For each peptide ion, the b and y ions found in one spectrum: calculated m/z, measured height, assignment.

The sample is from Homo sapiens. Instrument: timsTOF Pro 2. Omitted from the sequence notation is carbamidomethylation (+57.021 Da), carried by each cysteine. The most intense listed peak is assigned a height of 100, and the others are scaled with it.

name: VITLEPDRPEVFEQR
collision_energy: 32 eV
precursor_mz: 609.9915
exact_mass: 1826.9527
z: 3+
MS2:
303.1775(34) y2
432.2201(43) y3
530.7803(100) y8 2+
636.8202(46) y10 2+
678.3569(28) y5
701.3415(49) y11 2+
757.8835(59) y12 2+
807.3995(44) y6
808.4073(90) y13 2+
864.9494(41) y14 2+
904.4523(41) y7

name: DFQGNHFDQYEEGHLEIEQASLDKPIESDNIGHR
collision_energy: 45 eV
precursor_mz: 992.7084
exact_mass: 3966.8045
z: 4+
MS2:
569.2860(26) y10 2+
626.7545(5) b10 2+
633.3335(73) y11 2+
691.2758(48) b11 2+
699.2845(39) b6
798.3853(100) y7
846.3529(5) b7
852.8373(52) b14 2+
890.4528(78) y16 2+
927.4279(54) y8
954.9741(63) y17 2+
1076.0375(62) y19 2+
1137.5647(68) y10
1238.0278(51) b21 2+

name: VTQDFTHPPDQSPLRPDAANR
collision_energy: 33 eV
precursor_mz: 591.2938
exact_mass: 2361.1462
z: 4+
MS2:
289.1619(65) y2
431.2361(69) y4
456.7541(7) y8 2+
591.2773(98) b5
612.8258(98) y11 2+
643.3158(53) y6
718.8657(7) y13 2+
767.3920(100) y14 2+
835.9215(78) y15 2+
1224.6444(78) y11

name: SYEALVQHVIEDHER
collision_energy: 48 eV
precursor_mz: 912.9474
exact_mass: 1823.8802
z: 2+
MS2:
380.1452(41) b3
441.2205(100) y3
451.1823(70) b4
556.2474(95) y4
564.2664(65) b5
663.3348(63) b6
685.2900(53) y5
798.3741(27) y6
897.4424(67) y7
928.4523(41) b8
1027.5208(49) b9
1034.5013(53) y8
1140.6047(46) b10
1162.5599(25) y9

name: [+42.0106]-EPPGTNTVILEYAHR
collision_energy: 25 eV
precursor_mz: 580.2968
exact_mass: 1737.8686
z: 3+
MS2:
451.2481(49) y7 2+
546.2783(52) y4
739.3257(32) b7
788.4050(100) y6
838.3941(46) b8
901.4890(32) y7
951.4782(13) b9
1000.5574(20) y8